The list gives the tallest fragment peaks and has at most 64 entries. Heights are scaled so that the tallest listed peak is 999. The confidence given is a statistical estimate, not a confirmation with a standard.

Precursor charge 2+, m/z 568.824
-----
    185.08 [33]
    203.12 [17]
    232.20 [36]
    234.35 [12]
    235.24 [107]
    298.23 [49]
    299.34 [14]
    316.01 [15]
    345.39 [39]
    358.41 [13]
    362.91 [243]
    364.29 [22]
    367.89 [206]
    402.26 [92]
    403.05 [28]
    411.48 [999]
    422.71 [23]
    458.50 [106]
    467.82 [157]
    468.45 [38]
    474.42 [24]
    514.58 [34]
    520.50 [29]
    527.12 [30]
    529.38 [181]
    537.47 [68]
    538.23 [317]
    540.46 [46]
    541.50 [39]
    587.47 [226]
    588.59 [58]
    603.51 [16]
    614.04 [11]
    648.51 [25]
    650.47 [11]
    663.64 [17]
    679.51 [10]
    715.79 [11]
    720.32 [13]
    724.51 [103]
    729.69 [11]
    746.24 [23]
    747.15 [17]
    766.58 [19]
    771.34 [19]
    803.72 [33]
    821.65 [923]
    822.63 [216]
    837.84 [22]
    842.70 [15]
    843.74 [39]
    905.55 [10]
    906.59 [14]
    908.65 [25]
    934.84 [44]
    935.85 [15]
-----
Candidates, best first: {"TTIPHEIIGR": "99%"}
Elemental formula: C50H85N15O15
Intensity explained: 66%
Backbone bonds with an ion: 7 of 9
Protein's organism: Bacillus subtilis
Termini: one end was not made by the enzyme
Annotated peaks: 411.48 [y7++]; 821.65 [y7+]; 362.91 [y6++]; 587.47 [y5+]; 822.63 [y7+ isotope]; 467.82 [y8++]; 458.50 [y4+]; 724.51 [y6+]; 588.59 [y5+ isotope]; 298.23 [b3-H2O+]; 934.84 [y8+]; 345.39 [y3+]; 232.20 [y2+]; 803.72 [y7-H2O+]; 935.85 [y8+ isotope]; 679.51 [b6+]

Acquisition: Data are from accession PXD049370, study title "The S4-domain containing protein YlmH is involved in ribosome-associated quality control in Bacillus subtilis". Taxon: Bacillus subtilis subsp. subtilis str. 168. Conditions of this sample: strain: 168; material: cells; medium: LB; extract: anti-FLAG affinity pull-down, in-gel tryptic digest. For digestion, trypsin was used. Spectrometer: Q Exactive Plus. Fragment m/z values are accurate only to about 0.5.